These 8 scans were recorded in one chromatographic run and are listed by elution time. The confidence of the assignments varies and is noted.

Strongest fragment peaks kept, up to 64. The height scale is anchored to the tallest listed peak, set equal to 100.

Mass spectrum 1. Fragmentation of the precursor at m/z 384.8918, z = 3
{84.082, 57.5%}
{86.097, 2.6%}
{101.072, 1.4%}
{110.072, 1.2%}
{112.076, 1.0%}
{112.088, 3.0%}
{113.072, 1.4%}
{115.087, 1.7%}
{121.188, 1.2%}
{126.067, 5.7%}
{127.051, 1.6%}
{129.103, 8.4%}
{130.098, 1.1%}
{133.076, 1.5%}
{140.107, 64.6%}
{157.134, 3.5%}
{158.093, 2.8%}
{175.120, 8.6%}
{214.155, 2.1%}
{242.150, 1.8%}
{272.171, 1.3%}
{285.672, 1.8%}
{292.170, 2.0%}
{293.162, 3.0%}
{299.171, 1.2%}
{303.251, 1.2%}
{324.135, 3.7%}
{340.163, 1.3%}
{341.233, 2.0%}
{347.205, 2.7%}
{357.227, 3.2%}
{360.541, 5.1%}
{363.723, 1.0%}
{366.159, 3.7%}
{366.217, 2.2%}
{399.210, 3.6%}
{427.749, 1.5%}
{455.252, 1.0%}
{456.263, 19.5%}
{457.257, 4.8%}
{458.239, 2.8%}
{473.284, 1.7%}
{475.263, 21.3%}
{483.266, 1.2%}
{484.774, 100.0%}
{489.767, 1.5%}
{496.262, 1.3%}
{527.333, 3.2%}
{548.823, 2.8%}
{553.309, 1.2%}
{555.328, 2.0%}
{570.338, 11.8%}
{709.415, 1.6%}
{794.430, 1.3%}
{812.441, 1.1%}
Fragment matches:
Q immonium: 101.072
R-NH3 immonium: 112.088
a1: 157.134
y1-NH3: 158.093
y1: 175.120
a2: 214.155
b2: 242.150
y5++: 285.672
b5++: 292.170
b3: 299.171
y2-H2O: 341.233
y6++: 363.723
internal GGQR: 399.210
y7++: 427.749
y8++: 456.263
y4: 473.284
y9++: 484.774
y5-NH3: 553.309
y5: 570.338
y6-NH3: 709.415
b8: 794.430
Possible identities: {"K[Propionyl]GGQRPGGK[Propionyl]R": "80%", "[Propionyl]-KGGQRPGGK[Propionyl]R": "5%"}

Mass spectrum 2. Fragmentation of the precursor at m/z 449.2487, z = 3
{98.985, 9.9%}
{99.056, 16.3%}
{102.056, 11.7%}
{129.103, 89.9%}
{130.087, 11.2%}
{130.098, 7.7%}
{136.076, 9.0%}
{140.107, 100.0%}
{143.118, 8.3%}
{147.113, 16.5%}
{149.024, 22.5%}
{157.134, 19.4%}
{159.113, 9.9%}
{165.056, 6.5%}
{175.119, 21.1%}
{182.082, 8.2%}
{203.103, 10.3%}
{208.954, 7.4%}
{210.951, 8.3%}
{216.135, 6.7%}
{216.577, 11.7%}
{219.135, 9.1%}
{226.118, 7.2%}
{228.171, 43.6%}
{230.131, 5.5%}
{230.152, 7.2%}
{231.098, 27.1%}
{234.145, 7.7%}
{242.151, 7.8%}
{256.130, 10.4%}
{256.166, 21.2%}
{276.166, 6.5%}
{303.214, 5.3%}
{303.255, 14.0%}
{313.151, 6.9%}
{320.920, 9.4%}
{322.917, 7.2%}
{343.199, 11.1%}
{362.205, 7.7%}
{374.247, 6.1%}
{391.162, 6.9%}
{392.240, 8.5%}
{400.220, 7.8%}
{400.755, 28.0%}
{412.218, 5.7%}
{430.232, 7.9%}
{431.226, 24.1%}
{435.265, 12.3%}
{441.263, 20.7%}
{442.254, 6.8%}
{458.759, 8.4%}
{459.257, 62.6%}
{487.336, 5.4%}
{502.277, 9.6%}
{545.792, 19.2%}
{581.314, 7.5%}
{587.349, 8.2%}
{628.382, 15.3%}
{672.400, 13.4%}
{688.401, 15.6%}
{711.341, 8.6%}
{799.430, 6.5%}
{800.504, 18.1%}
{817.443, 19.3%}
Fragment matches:
E immonium: 102.056
y1-H2O: 129.103
y1-NH3: 130.087
y1: 147.113
a1: 157.134
y2-H2O: 216.135
internal PGA: 226.118
a2: 228.171
y5++: 230.131
y2: 234.145
b2: 256.166
internal PGAS: 313.151
b3: 343.199
y4: 362.205
y8-H2O++: 400.220
b4-H2O: 412.218
b4: 430.232
y9++: 458.759
y5: 459.257
y10++: 502.277
y11++: 545.792
y12++: 581.314
y6: 587.349
y7: 688.401
y8-H2O: 799.430
y8: 817.443
Possible identities: {"K[Propionyl]ASSVETKPGASK": "85%"}

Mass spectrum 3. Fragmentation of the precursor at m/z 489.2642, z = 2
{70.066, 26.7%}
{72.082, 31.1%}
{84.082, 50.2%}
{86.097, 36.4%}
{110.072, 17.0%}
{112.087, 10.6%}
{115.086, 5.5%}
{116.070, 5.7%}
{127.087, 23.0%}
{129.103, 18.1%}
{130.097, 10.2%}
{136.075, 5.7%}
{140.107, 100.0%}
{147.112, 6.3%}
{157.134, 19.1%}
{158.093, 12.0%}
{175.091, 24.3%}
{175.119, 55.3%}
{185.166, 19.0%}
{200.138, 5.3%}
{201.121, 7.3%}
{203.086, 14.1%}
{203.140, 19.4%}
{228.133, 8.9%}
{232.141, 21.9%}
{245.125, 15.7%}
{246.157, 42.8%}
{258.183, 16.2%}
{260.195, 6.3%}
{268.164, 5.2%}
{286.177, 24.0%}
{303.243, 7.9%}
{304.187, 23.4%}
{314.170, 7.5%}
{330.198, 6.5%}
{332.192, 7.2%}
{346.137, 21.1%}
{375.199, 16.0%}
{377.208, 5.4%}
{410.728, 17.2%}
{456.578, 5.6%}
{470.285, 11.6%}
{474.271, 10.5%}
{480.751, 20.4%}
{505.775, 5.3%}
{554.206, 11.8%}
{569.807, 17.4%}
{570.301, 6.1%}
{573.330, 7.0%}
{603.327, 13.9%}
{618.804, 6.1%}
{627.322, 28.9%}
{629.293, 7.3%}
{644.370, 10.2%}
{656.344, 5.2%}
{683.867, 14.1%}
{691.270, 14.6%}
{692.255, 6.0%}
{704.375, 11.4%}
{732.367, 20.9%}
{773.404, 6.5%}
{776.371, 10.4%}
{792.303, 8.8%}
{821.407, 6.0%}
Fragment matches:
R-NH3 immonium: 112.087
a1: 157.134
y1-NH3: 158.093
y1: 175.119
y2: 246.157
y3: 375.199
b3-H2O: 470.285
p-NH3++: 480.751
b4: 603.327
a5: 704.375
b5: 732.367
y6-NH3: 776.371
Possible identities: {"K[Propionyl]FRDEAR": "85%"}

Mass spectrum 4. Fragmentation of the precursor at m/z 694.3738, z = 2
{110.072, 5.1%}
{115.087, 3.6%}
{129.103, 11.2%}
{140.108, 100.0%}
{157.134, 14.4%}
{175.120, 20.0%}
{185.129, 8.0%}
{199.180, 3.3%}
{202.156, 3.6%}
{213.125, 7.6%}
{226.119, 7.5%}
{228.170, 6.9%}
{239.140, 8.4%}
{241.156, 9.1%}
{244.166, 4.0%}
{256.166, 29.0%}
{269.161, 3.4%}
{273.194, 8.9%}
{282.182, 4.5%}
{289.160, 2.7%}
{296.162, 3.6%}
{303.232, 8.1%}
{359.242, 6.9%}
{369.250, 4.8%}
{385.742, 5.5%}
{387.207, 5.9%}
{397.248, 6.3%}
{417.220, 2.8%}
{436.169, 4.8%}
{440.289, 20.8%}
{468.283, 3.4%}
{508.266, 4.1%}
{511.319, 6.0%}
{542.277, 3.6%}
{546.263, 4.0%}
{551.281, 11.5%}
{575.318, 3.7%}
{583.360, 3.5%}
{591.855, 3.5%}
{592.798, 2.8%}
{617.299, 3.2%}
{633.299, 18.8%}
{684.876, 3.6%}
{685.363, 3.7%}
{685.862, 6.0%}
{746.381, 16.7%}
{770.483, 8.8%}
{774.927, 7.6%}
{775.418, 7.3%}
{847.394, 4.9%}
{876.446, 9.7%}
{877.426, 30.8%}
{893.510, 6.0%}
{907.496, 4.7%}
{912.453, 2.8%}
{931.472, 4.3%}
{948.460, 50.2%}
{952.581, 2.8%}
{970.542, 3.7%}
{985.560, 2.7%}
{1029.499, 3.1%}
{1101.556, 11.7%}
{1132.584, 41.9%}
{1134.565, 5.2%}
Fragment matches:
y1: 175.120
a2: 228.170
b2-NH3: 239.140
b2: 256.166
y2: 289.160
internal K[Propionyl]K[Propionyl]: 369.250
internal K[Propionyl]AM: 387.207
y3: 417.220
b3: 440.289
b4: 511.319
y4: 546.263
y5: 633.299
p-H2O++: 685.363
p-NH3++: 685.862
y6: 746.381
y7: 877.426
y8: 948.460
y9: 1132.584
Possible identities: {"AK[Propionyl]K[Propionyl]AMLSEQNR": "90%"}

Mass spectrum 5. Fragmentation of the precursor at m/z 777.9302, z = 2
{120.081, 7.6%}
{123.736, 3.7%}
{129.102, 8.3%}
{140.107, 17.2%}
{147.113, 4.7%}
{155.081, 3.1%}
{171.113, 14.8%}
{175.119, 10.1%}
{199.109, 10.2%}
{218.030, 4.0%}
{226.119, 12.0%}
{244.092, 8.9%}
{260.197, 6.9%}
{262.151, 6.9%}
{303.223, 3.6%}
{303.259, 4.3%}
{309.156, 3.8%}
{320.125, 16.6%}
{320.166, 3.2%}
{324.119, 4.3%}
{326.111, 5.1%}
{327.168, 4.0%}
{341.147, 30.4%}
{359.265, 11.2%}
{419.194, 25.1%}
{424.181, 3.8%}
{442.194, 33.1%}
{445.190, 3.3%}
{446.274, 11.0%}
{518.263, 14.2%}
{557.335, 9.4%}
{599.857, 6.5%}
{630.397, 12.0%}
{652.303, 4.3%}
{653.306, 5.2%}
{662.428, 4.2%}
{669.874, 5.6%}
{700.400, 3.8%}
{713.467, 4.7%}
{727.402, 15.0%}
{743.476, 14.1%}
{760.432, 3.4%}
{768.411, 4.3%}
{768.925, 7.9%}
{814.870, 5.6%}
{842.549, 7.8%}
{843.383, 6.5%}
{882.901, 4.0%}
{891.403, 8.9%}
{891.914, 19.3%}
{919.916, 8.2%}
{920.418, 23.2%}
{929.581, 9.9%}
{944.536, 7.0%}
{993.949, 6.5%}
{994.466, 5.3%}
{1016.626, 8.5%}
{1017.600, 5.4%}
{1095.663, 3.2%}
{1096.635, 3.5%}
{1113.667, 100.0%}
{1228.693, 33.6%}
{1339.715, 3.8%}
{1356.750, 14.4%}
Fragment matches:
a2: 171.113
y1: 175.119
b2: 199.109
internal PQ: 226.119
internal QD: 244.092
y2: 262.151
b3-H2O: 309.156
b3: 327.168
internal PQD: 341.147
b4-H2O: 424.181
b4: 442.194
y3: 446.274
y9++: 557.335
y4: 630.397
y11-H2O++: 669.874
y12++: 727.402
y5: 743.476
p-H2O++: 768.925
y6: 842.549
y7: 929.581
y9-H2O: 1095.663
y9-NH3: 1096.635
y9: 1113.667
y10: 1228.693
y11-NH3: 1339.715
y11: 1356.750
Possible identities: {"TPQDPSSVLK[Propionyl]K[Propionyl]SR": "90%"}

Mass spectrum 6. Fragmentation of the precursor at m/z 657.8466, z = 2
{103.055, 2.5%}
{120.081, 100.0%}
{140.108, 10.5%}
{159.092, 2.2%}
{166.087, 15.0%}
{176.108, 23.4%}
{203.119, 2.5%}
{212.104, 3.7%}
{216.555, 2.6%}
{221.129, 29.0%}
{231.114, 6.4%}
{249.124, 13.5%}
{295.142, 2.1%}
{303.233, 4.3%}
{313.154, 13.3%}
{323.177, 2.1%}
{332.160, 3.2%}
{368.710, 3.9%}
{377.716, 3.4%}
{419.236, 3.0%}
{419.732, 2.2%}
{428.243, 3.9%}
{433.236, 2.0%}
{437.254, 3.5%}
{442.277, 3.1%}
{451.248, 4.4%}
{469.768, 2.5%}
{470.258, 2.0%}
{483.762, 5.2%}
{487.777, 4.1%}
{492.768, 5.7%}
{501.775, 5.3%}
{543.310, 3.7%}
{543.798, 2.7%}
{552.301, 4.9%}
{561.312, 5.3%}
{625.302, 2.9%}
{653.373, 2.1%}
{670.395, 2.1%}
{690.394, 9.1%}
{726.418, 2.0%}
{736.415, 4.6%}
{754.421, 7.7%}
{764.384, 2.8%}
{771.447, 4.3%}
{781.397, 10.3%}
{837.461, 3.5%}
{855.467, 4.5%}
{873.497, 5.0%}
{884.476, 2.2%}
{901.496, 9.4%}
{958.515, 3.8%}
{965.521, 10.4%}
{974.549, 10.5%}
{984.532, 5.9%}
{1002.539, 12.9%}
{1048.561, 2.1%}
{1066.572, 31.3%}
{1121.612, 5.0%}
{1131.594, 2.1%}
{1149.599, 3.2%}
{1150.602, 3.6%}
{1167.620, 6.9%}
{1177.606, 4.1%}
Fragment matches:
F immonium: 120.081
y1: 166.087
internal PN: 212.104
a2: 221.129
b2-H2O: 231.114
b2: 249.124
y2-H2O: 295.142
y2: 313.154
b3-H2O: 332.160
internal TK[Propionyl]R: 442.277
b7++: 451.248
b8-H2O++: 492.768
b8++: 501.775
y5: 625.302
b5: 690.394
y6-NH3: 764.384
y6: 781.397
a7: 873.497
b7-NH3: 884.476
b7: 901.496
y7: 965.521
a8: 974.549
b8-H2O: 984.532
b8: 1002.539
y8-H2O: 1048.561
y8: 1066.572
a9: 1121.612
b9-H2O: 1131.594
b9: 1149.599
y9-NH3: 1150.602
y9: 1167.620
Possible identities: {"FTTK[Propionyl]RPNTFF": "90%"}

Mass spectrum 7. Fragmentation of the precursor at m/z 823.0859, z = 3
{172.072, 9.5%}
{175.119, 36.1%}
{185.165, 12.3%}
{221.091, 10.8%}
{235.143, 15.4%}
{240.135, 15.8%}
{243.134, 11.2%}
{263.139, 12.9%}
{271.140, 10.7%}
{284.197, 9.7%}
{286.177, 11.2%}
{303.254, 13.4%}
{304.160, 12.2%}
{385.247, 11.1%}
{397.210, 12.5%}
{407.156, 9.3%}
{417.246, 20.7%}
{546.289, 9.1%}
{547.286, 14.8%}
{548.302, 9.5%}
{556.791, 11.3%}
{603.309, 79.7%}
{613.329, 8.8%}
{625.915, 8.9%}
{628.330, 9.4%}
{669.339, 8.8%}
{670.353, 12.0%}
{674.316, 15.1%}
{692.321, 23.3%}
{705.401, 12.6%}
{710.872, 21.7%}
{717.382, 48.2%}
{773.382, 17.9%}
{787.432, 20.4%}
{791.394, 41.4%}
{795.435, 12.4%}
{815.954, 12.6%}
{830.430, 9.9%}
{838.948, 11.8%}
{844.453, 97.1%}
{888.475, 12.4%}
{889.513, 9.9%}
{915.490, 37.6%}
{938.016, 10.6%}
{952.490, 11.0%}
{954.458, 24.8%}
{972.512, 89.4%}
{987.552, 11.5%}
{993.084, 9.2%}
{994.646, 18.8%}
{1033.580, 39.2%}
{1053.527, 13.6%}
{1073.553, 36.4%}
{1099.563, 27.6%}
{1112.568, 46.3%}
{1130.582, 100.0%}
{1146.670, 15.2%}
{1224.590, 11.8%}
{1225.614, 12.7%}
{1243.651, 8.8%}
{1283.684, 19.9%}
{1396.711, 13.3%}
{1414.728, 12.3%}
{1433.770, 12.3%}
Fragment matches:
internal GN: 172.072
y1: 175.119
b2: 221.091
internal VY-CO: 235.143
internal EL: 243.134
internal VY: 263.139
internal VGN: 271.140
internal K[Propionyl]V: 284.197
internal TK[Propionyl]: 286.177
y2: 304.160
internal TK[Propionyl]V: 385.247
b4: 407.156
y3: 417.246
y4: 546.289
y11-H2O++: 556.791
y5: 603.309
y12-H2O++: 613.329
b12++: 669.339
y13-H2O++: 670.353
b6-H2O: 674.316
b6: 692.321
b7-H2O: 773.382
y6: 787.432
b7: 791.394
y7: 844.453
y17++: 888.475
y8: 915.490
b19-H2O++: 952.490
b8: 954.458
y9: 972.512
b9: 1053.527
y10: 1073.553
y11-H2O: 1112.568
y11: 1130.582
b11: 1224.590
y14-H2O: 1396.711
y14: 1414.728
Possible identities: {"YGGETK[Propionyl]VYVGNLGTGAGK[Propionyl]GELER": "90%"}

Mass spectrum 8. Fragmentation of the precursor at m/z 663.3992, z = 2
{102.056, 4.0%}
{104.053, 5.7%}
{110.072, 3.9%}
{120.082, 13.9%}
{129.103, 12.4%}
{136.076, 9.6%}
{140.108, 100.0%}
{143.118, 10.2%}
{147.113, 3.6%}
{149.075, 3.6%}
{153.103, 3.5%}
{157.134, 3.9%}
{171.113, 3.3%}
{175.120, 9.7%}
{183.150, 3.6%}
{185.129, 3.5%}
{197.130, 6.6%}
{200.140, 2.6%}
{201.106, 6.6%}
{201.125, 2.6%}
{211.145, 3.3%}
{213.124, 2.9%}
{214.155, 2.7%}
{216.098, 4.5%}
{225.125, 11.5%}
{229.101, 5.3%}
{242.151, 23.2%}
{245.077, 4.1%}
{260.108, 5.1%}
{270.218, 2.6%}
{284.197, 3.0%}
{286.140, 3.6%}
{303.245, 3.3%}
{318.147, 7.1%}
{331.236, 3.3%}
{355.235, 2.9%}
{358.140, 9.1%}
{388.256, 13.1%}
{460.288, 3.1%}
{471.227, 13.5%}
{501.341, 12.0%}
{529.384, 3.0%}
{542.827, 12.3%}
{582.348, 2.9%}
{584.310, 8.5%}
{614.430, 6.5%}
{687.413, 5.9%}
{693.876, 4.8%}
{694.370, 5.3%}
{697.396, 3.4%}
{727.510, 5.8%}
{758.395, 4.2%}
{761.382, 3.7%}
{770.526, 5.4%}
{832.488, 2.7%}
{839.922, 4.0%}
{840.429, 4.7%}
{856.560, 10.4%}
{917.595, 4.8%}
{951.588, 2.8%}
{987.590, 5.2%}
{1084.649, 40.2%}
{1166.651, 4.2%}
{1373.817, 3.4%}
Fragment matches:
E immonium: 102.056
M immonium: 104.053
y1-H2O: 129.103
y1: 147.113
a2: 214.155
b2-NH3: 225.125
b2: 242.151
internal IIG: 284.197
y2: 331.236
internal IGK[Propionyl]: 355.235
y3: 388.256
internal PMEL: 471.227
y4: 501.341
y9++: 542.827
internal PMELI: 584.310
y5: 614.430
internal PMELII: 697.396
y6: 727.510
y7: 856.560
y8: 987.590
y9: 1084.649
Possible identities: {"GK[Propionyl]PMELIIGK[Propionyl]K": "90%"}

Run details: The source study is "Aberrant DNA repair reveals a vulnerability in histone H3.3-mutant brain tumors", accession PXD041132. The material is from Homo sapiens. Recorded for this sample: strain: U2OS; material: cells (histone gel bands from total extract). The proteins underwent trypsin digestion. Fragmentation by HCD; spectra measured on Q Exactive HF.